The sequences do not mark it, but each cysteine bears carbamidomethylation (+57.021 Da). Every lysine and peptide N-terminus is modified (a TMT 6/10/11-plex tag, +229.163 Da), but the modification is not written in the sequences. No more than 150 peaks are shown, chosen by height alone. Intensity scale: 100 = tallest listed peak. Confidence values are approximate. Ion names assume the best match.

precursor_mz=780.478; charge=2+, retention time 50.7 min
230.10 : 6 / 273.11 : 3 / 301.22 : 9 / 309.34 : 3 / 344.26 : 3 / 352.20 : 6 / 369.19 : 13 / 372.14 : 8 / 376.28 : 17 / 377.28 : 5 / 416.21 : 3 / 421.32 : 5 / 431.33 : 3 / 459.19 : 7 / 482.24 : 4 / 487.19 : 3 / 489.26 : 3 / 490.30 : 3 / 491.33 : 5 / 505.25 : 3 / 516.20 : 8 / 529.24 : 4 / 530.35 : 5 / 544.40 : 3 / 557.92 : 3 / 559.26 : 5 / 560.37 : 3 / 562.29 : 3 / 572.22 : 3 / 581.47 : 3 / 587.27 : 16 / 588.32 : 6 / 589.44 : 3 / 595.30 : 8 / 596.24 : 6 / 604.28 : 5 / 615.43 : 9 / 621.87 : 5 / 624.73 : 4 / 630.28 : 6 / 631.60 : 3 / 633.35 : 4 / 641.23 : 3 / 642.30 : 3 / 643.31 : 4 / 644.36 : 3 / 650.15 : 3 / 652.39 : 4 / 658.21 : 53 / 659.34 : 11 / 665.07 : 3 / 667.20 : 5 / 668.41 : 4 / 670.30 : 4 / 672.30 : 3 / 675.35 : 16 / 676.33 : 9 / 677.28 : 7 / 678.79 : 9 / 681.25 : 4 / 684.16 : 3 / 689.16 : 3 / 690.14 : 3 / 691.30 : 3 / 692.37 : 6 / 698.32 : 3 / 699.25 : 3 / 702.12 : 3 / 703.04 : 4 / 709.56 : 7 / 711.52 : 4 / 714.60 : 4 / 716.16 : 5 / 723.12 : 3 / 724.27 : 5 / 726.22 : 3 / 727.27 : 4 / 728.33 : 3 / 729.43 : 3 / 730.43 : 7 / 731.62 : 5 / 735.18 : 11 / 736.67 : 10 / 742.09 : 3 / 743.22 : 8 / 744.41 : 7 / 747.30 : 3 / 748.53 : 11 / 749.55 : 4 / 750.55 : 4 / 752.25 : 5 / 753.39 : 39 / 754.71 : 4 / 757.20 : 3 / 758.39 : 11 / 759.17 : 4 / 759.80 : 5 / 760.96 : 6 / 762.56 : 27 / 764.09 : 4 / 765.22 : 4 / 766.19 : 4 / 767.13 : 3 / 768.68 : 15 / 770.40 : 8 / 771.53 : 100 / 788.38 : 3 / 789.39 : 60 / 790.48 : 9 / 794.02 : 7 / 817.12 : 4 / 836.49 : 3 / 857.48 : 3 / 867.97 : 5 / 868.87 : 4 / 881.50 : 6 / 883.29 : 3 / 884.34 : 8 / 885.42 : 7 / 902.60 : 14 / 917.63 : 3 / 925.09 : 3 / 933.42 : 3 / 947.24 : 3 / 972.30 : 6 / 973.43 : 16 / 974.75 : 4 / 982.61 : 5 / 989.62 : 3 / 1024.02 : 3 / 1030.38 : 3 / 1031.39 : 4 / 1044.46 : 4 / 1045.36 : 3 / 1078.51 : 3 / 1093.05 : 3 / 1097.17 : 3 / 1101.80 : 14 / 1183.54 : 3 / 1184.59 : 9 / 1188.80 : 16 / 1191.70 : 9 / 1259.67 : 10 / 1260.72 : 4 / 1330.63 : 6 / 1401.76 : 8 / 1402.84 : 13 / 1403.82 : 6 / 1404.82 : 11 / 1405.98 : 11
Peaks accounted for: 771.53 parent-H2O++, 789.39 y7+, 658.21 b6+, 753.39 b7-H2O+, 1188.80 y12+, 675.35 y6-NH3+, 587.27 b5+, 973.43 y9+, 902.60 y8+, 1101.80 y11+, 369.19 y3+, 659.34 b6+ iso1, 1259.67 y13+, 301.22 b1+, 790.48 y7+ iso1, 1191.70 b11+, 595.30 y5+, 372.14 b2+, 516.20 b4+, 459.19 b3+, 692.37 y6+, 588.32 b5+ iso1, 559.26 a5+, 482.24 y4+, 273.11 a1+, 344.26 a2+, 431.33 a3+, 1078.51 b10+
Suggested sequence: AASGAAIPPLIPPR [99%]
Mods: only the fixed ones | Monoisotopic mass: 1558.9398 Da | Backbone bonds with an ion: 11 of 13 | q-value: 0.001 | From protein: Insulin receptor substrate 4 (IRS4, O14654) | Residues: 132-145 | Species: Homo sapiens | Precursor neutral mass: 1558.941 Da | Cleavage: one end was not made by the enzyme | Residues whose order the peaks leave open: P12-R14

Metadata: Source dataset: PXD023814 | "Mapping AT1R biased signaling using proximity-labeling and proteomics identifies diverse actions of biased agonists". The sample was prepared from Homo sapiens. Proteolysis: trypsin. The fragmentation method was CID. Fragment tolerance: 0.5 m/z.